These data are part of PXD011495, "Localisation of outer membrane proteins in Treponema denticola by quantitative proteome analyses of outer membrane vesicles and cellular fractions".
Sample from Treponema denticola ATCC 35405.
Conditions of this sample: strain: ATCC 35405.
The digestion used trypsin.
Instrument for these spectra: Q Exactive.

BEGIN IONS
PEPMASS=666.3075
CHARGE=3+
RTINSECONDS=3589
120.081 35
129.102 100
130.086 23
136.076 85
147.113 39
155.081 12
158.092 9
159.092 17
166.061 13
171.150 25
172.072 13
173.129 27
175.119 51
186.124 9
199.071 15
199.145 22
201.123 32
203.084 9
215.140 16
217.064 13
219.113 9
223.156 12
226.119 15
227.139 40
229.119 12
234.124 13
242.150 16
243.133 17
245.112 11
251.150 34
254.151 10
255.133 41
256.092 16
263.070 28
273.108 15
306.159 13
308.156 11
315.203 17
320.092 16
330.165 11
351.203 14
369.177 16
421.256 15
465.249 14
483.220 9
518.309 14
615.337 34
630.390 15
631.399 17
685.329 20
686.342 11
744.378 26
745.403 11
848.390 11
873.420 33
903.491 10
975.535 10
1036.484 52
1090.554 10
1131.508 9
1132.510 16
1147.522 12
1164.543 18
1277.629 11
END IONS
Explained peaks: 175.119 = y1 +R; 421.256 = y3 +FV; 615.337 = y5 +GH; 744.378 = y6 +E; 873.420 = y7 +E; 1036.484 = y8 +Y; 1164.543 = y9 +Q; 1277.629 = y10 +L; 263.070 = b2 +M(ox)D; 320.092 = b3 +G; 158.092 = y1-17; 1147.522 = y9-17; 199.071 = b2-64; 256.092 = b3-64; 330.165 = int SLE; 120.081 = imm(F); 136.076 = imm(Y)
Candidates:
1) M(ox)DGASLELQYEEGHFVR	0.99
Chemical formula: C86H129N23O30S
Calculated monoisotopic mass: 1995.8996 Da
Precursor error: +0.5 ppm
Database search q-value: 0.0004
Source protein: DNA ligase (ligA, Q73MH0)
Location: 100-116
Taxon: Treponema denticola
Observed mass: 1995.901 Da
Order not fixed by the main ion series: M1-D2, A4-E7, G13-H14, F15-V16